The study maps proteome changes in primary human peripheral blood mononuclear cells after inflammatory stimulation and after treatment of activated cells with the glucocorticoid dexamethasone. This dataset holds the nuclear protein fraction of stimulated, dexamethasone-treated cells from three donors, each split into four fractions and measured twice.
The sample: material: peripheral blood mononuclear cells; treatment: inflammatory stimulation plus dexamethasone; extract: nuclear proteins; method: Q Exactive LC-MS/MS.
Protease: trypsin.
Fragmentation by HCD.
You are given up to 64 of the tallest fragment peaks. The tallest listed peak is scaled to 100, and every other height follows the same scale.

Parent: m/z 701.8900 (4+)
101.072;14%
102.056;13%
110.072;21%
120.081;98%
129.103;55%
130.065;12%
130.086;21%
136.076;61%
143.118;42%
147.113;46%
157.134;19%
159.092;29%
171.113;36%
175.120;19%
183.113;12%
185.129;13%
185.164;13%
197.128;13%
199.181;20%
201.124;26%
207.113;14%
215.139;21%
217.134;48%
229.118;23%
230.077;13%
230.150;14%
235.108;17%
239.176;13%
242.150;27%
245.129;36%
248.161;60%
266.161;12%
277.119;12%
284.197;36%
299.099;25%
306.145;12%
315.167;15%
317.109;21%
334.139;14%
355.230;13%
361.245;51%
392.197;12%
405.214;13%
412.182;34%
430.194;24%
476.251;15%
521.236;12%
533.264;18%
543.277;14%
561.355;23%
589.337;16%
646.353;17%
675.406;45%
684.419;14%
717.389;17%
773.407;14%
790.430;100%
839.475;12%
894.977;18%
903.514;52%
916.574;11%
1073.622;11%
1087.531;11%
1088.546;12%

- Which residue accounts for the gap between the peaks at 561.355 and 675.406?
  For a gap of 114.051, the match is asparagine (N), with residue mass 114.043.

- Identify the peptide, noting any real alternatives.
  LGIAYAIHKPFPFFEGLLDNSIITK [0.99]

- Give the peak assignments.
  y1	147.113
y2	248.161
y3	361.245
y5	561.355
y6	675.406
y7	790.430
y8	903.514
y10	1073.622
b2	171.113
b3	284.197
b4	355.230
b6	589.337
b8	839.475
b16 2+	894.977
y1-H2O	129.103
y1-NH3	130.086
y2-H2O	230.150
y7-NH3	773.407
a2	143.118
IA-CO internal	157.134
SI-H2O internal	183.113
IA internal	185.129
IT-H2O internal	197.128
SI internal	201.124
AY-CO internal	207.113
IT internal	215.139
PF-CO internal	217.134
LD internal	229.118
DN internal	230.077
AY internal	235.108
GIA internal	242.150
PF internal	245.129
HK internal	266.161
FE internal	277.119
DNS-H2O internal	299.099
AYA internal	306.145
NSI internal	315.167
DNS internal	317.109
FEG internal	334.139
FPF internal	392.197
GIAY internal	405.214
LDNS internal	430.194
PFFE internal	521.236
immonium E	102.056
immonium H	110.072
immonium F	120.081
immonium Y	136.076

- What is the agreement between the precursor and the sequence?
  We calculate m/z 701.8901, so the error is -0.1 ppm.

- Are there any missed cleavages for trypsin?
  No site was missed.

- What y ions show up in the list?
  y1, y2, y3, y5, y6, y7, y8 and y10.